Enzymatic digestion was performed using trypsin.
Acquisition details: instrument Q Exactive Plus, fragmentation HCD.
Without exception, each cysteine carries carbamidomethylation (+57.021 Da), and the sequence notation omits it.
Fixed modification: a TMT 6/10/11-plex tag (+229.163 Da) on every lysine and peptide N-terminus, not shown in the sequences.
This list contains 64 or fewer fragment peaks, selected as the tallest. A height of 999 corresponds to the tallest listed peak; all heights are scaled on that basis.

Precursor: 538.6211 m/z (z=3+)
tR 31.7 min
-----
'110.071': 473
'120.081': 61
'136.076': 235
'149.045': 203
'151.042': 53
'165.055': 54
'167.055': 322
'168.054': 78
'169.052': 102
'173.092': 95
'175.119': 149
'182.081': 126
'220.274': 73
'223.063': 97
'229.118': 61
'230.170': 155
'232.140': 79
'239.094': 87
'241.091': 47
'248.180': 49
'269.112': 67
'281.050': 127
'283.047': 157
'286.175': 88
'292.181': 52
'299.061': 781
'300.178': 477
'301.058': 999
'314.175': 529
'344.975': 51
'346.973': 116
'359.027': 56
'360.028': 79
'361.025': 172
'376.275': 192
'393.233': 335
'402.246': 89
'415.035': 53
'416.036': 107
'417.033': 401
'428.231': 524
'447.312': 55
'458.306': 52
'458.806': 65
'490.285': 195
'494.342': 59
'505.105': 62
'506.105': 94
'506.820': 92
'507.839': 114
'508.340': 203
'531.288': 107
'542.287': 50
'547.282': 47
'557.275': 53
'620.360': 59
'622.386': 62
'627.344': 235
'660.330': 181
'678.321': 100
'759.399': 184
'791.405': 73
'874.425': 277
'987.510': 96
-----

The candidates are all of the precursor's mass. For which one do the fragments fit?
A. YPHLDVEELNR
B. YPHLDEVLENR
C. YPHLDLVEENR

A. Totals of matched b and y ions: 13 for A, 11 for B and 9 for C.

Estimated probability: 99%
Annotated peaks: 110.071 immonium H; 136.076 immonium Y; 175.119 y1; 230.170 cleaved tag; 314.175 b3++; 393.233 b1; 402.246 y3; 428.231 b5++; 490.285 b2; 531.288 y4; 542.287 b7++; 627.344 b3; 660.330 y5; 759.399 y6; 874.425 y7; 987.510 y8